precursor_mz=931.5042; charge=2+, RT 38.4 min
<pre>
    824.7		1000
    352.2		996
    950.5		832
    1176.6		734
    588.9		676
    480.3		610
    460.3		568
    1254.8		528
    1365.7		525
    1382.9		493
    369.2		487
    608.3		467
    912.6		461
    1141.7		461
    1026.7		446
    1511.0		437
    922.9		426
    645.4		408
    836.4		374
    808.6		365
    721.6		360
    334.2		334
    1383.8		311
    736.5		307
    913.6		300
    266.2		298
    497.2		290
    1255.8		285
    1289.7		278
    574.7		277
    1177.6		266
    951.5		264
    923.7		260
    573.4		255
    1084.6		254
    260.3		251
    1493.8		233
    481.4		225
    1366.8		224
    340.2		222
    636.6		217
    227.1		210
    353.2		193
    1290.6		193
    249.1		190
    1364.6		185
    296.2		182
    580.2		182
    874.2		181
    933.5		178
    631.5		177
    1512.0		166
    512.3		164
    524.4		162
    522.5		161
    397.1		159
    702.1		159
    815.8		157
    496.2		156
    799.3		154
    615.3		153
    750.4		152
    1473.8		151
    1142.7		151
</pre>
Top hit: DVHQQLDNPEIISLLK (very high)
PTMs: none
Monoisotopic mass: 1860.9945 Da
Precursor mass error: -0.4 ppm
Intensity explained: 72%
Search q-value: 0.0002
Marked peaks: 260.3 -> y2 +LK, 460.3 -> y4 +SL, 573.4 -> y5 +I, 912.6 -> y8 +PEI, 1026.7 -> y9 +N, 1141.7 -> y10 +D, 1254.8 -> y11 +L, 1382.9 -> y12 +Q, 1511.0 -> y13 +Q, 824.7 -> y14++ +H, 874.2 -> y15++ +V, 352.2 -> b3 +DVH, 480.3 -> b4 +Q, 608.3 -> b5 +Q, 721.6 -> b6 +L, 836.4 -> b7 +D, 950.5 -> b8 +N, 524.4 -> b9++ +P, 1176.6 -> b10 +E, 588.9 -> b10++, 1289.7 -> b11 +I, 645.4 -> b11++, 702.1 -> b12++ +I, 1493.8 -> y13-NH3, 334.2 -> b3-H2O, 933.5 -> b8-NH3, 580.2 -> a5, 815.8 -> y7 or y14-H2O++, 922.9 -> precursor-H2O++, 353.2 -> b3 iso1, 481.4 -> b4 iso1, 913.6 -> y8 iso1, 951.5 -> b8 iso1, 1142.7 -> y10 iso1, 1177.6 -> b10 iso1, 1255.8 -> y11 iso1, 1290.6 -> b11 iso1, 1383.8 -> y12 iso1, 1512.0 -> y13 iso1

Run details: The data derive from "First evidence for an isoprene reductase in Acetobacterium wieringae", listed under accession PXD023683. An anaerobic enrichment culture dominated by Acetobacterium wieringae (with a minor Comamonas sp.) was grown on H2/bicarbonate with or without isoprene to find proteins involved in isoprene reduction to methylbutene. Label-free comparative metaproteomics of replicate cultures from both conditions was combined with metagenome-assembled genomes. Protease: trypsin. The instrument was Orbitrap Fusion Lumos, and the fragmentation method was HCD. MS2 resolution: low (0.5 m/z tolerance).